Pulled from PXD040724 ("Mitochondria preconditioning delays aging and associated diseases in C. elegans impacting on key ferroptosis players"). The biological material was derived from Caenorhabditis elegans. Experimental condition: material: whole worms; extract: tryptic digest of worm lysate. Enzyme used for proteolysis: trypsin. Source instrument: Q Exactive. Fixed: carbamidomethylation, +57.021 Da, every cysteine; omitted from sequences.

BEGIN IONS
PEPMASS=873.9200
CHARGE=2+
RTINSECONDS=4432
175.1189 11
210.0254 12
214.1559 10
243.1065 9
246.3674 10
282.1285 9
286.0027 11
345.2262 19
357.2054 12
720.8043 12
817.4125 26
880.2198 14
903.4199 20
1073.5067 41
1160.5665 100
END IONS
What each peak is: 175.1189 y1+, 345.2262 y3+, 903.4199 y8+, 1073.5067 y10+, 1160.5665 y11+
Proposed peptide: SSGNQISGIENAEDGIR 90%
Mods: none
Monoisotopic mass: 1745.8180 Da
Bond coverage: 5 of 16
Source protein: Oxidation resistance protein 1 (lmd-3, H2L003)
Position in protein: 85-101
Precursor neutral mass: 1745.825 Da
Residues whose order the peaks leave open: S1-I6, G8-I9, E10-D14, G15-I16